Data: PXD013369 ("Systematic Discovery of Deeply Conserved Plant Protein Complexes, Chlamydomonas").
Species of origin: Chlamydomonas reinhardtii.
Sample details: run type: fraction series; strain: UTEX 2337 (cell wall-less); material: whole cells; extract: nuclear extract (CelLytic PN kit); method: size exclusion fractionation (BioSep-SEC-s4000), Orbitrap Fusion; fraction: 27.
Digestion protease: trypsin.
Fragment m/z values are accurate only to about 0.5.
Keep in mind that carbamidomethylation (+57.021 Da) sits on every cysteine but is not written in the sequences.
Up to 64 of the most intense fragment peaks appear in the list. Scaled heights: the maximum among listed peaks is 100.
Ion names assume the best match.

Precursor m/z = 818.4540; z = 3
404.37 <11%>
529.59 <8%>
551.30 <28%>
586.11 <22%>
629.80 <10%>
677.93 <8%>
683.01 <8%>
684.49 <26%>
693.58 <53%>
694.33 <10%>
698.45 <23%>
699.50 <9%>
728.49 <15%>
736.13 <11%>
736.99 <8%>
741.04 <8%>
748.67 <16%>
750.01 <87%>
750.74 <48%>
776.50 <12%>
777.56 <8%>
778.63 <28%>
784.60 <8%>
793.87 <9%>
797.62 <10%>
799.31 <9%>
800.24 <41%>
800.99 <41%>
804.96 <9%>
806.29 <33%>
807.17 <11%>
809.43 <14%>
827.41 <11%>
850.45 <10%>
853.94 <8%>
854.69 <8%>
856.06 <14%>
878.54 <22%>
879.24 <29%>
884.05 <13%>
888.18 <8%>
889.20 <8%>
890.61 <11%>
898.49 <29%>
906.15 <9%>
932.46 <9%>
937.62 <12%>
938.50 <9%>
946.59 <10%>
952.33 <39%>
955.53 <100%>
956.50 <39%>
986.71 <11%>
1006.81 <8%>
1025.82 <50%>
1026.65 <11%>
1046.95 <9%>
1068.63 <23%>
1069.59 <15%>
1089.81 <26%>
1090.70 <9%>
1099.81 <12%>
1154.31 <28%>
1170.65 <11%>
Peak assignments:
404.37	y3
551.30	y4
698.45	y5
827.41	y6
898.49	y7
955.53	y8
1068.63	y9
677.93	y12^2
776.50	b7
986.71	b9
1099.81	b10
586.11	b11^2
693.58	b13^2
750.01	b14^2
778.63	b15^2
878.54	b17^2
952.33	b18^2
1025.82	b19^2
1089.81	b20^2
1154.31	b21^2
809.43	y6-H2O
1170.65	y21^2 or b11
699.50	y5+i
956.50	y8+i
1069.59	y9+i
Top candidate: LAIVEHIPLLASQLGAEFFQEK [99%]
Elemental formula: C115H181N27O32; Mass error: +1.5 ppm; Matched intensity: 57%; Bonds covered: 13 of 21; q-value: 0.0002; Source protein: Phosphatase PP2A regulatory subunit A/Splicing factor 3B subunit 1-like HEAT repeat domain-containing protein (CHLRE_11g477300v5, A0A2K3D8G0); Position in protein: 414-435; Taxon: Chlamydomonas reinhardtii; Observed mass: 2452.340 Da; Stretches of unproven order: L1-I7, P8-L9, S12-Q13